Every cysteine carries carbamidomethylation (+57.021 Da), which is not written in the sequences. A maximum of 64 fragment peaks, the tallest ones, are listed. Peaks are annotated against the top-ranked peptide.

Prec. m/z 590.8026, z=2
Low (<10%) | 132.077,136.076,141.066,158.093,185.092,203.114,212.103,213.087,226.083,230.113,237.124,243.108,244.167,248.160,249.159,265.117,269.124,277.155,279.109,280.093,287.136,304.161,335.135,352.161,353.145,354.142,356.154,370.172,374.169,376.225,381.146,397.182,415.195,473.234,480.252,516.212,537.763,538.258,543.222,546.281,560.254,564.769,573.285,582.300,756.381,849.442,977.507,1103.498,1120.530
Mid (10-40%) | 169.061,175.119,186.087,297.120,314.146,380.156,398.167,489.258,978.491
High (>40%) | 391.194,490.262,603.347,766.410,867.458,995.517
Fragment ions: 175.119 is y1 +R, 304.161 is y2 +E, 391.194 is y3 +S, 490.262 is y4 +V, 603.347 is y5 +L, 766.410 is y6 +Y, 867.458 is y7 +T, 995.517 is y8 +Q, 186.087 is b2 +AN, 314.146 is b3 +Q, 415.195 is b4 +T, 287.136 is y2-NH3, 374.169 is y3-NH3, 473.234 is y4-NH3, 849.442 is y7-H2O, 977.507 is y8-H2O, 978.491 is y8-NH3, 489.258 is y8-H2O(2+), 546.281 is y9-H2O(2+), 169.061 is b2-NH3, 297.120 is b3-NH3, 397.182 is b4-H2O, 398.167 is b4-NH3, 158.093 is a2, 212.103 is int. QT-H2O, 230.113 is int. QT, 237.124 is int. TY-CO, 243.108 is int. NQ, 249.159 is int. YL-CO, 265.117 is int. TY, 277.155 is int. YL, 376.225 is int. YLV, 136.076 is Imm-Y
Peptide matches:
- ANQTYLVSER (0.99)
Calculated mass: 1179.5884 Da
Mass error: +1.9 ppm
Backbone bonds with an ion: 8 of 9
Taxon: Homo sapiens

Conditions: The analysed material came from Homo sapiens. Fragmentation was carried out by HCD.